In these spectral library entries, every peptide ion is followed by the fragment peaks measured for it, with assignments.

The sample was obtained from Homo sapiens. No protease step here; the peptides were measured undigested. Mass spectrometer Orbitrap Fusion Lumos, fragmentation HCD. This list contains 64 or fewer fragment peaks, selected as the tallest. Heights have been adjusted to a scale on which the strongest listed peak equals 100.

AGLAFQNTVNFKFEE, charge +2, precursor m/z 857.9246
-----
(120.081;8) <imm. F>
(129.102;12)
(136.075;4)
(151.035;2)
(151.044;5)
(151.054;6)
(151.064;10)
(151.075;18)
(151.085;6)
(151.095;5)
(151.105;5)
(151.114;2)
(151.134;2)
(168.069;5)
(178.251;23)
(178.261;100)
(184.073;2)
(190.050;10)
(197.128;2)
(225.126;2)
(242.149;12) <b(3)>
(244.128;2)
(259.091;2) <y(2)-H2O>
(276.134;2)
(276.170;2)
(285.192;2) <a(4)>
(313.186;6) <b(4)>
(415.236;2)
(424.172;2) <y(3)>
(432.263;1)
(460.306;1)
(462.320;5)
(474.286;2)
(537.281;2)
(552.266;7) <y(4)>
(651.367;2)
(678.771;2)
(699.338;2) <y(5)>
(707.530;2)
(715.939;2)
(717.016;1)
(768.842;1)
(786.754;1)
(793.388;2)
(800.596;1)
(813.380;4) <y(6)>
(822.055;2)
(825.960;2)
(831.245;2)
(854.123;2)
(887.958;1)
(912.444;2) <y(7)>
(916.636;2)
(974.170;2)
(991.501;1)
(1013.493;2) <y(8)>
(1127.533;2) <y(9)>
(1128.537;5)
(1238.588;4)
(1255.592;2) <y(10)>
(1302.649;2)
(1386.620;2)
(1402.661;2) <y(11)>
(1473.707;1) <y(12)>
-----
Certainty: 99%

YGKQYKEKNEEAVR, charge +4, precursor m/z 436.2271
-----
(129.097;2)
(129.102;58)
(130.086;2)
(136.076;61) <imm. Y>
(136.081;2)
(141.102;2)
(151.031;3)
(151.041;2)
(151.050;6)
(151.059;6)
(151.069;19)
(151.080;9)
(151.089;8)
(151.099;6)
(151.108;2)
(154.086;6)
(171.113;2)
(172.097;5)
(173.128;4)
(175.119;10) <y(1)>
(178.251;27)
(178.261;100)
(186.123;11)
(197.128;8)
(210.950;7)
(212.947;4)
(226.155;6)
(240.134;2)
(242.660;2)
(270.181;2)
(274.187;4) <y(2)>
(288.192;2)
(345.223;21) <y(3)>
(393.028;2)
(409.589;2)
(414.216;2)
(417.053;2)
(417.221;6)
(423.225;2) <y(7)^2+>
(425.221;4)
(427.968;2)
(430.279;2)
(431.968;9) <precursor-NH3^4+>
(432.220;8) <precursor-NH3^4+ iso1>
(432.737;2)
(434.431;2)
(440.650;2)
(457.229;2)
(458.260;2)
(460.219;2) <b(4)-NH3>
(474.266;13) <y(4)>
(495.620;2)
(514.288;2)
(521.273;8)
(521.604;11)
(526.946;18) <y(13)^3+>
(527.279;19) <y(13)^3+ iso1>
(603.310;8) <y(5)>
(633.330;5) <y(10)^2+>
(686.382;4)
(688.354;4) <y(11)-H2O^2+>
(688.847;13) <y(11)-NH3^2+>
(697.357;6) <y(11)^2+>
(717.352;9) <y(6)>
-----
Certainty: 99%

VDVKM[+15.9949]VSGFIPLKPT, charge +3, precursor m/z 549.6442
-----
(116.070;1)
(117.054;2)
(120.081;22) <imm. F>
(123.117;4)
(129.102;22)
(132.101;2)
(133.065;1)
(133.086;14)
(136.075;3)
(139.111;2)
(141.102;1)
(143.094;2)
(143.118;2)
(177.112;4)
(178.246;3)
(178.250;8)
(178.260;100)
(178.270;2)
(183.149;5)
(184.073;3)
(187.107;2) <a(2)>
(202.107;6)
(211.144;8)
(215.102;4) <b(2)>
(217.118;7) <y(2)>
(219.149;5)
(221.083;3)
(226.154;1)
(239.094;2)
(242.185;4)
(247.128;2)
(271.151;5)
(278.178;20) <y(5)^2+>
(284.184;3)
(284.682;3)
(295.101;2)
(330.690;1)
(339.238;17) <internal PLK>
(345.211;5) <y(3)>
(348.153;2)
(369.120;3)
(382.275;1)
(384.735;2)
(458.297;1) <y(4)>
(460.281;1)
(476.251;8)
(485.285;2)
(532.307;3)
(541.479;1)
(555.349;38) <y(5)>
(563.305;1)
(666.326;4)
(668.432;3) <y(6)>
(688.368;3) <b(6)>
(765.395;3)
(775.396;1) <b(7)>
(779.409;2)
(832.423;10) <b(8)>
(880.419;2)
(915.493;5) <b(9)-CH4SO>
(951.496;2) <a(9)>
(961.478;3) <b(9)-H2O>
(979.490;19) <b(9)>
(1092.569;3) <b(10)>
-----
Certainty: 99%

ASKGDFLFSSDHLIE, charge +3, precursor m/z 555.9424
-----
(120.081;35) <imm. F>
(123.117;11)
(126.055;5)
(129.102;15)
(130.050;5) <y(1)-H2O>
(133.085;3)
(136.075;5)
(143.094;5)
(148.060;15) <y(1)>
(173.117;5)
(178.245;6)
(178.254;100)
(178.264;45)
(178.271;6)
(184.073;32)
(184.133;3)
(202.107;13)
(204.086;3)
(215.138;2)
(216.123;3)
(235.107;3)
(284.185;5)
(284.683;6)
(346.192;4)
(372.005;3)
(384.733;5)
(389.251;4)
(425.774;3)
(427.157;3) <internal SSDH>
(452.059;3)
(453.064;5)
(453.210;2) <internal SDHL>
(459.220;4) <b(5)>
(470.069;11)
(483.084;13)
(485.287;5)
(501.085;5)
(530.036;2)
(538.276;12)
(539.246;3)
(540.240;11)
(561.300;4)
(574.223;3)
(588.280;3) <b(6)-H2O>
(606.287;12) <b(6)>
(618.227;3)
(632.802;2)
(635.062;2)
(646.795;5) <b(12)^2+>
(647.296;5) <b(12)^2+ iso1>
(653.324;6)
(685.390;4)
(687.305;5)
(689.344;5)
(701.360;3) <b(7)-H2O>
(708.382;3)
(713.345;3) <y(6)>
(719.372;12) <b(7)>
(768.465;3)
(800.381;12) <y(7)>
(806.492;4)
(937.048;5)
(947.449;6) <y(8)>
(1156.528;2)
-----
Certainty: 99%